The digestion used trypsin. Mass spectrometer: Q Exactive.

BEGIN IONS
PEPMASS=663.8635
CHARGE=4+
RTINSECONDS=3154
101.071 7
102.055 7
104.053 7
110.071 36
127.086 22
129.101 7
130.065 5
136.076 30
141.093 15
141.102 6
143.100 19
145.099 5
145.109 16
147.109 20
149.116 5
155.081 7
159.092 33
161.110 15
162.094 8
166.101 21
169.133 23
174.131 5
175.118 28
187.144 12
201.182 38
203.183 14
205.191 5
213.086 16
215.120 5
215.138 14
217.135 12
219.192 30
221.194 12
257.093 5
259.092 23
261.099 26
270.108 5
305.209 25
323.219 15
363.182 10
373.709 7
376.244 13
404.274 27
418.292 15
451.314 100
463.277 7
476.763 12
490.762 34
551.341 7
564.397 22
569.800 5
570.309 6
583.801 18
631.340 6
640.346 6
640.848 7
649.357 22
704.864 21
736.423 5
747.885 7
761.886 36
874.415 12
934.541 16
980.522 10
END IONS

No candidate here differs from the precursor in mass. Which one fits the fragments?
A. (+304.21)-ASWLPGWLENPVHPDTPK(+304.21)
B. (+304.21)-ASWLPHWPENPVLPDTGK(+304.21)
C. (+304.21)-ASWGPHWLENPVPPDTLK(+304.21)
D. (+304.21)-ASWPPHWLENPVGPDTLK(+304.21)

D - (+304.21)-ASWPPHWLENPVGPDTLK(+304.21).

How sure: firm
Interpreted peaks:
ion	m/z
imm. E	102.055
imm. H	110.071
imm. W	159.092
GPD internal	270.108
whole tag	305.209
b1	376.244
y1	451.314
b2	463.277
b6 2+	490.762
y2	564.397
b7 2+	583.801
b3-H2O	631.340
b8 2+	640.346
b8 2+ iso1	640.848
b3	649.357
b9 2+	704.864
b10 2+	761.886
y6	934.541
b6	980.522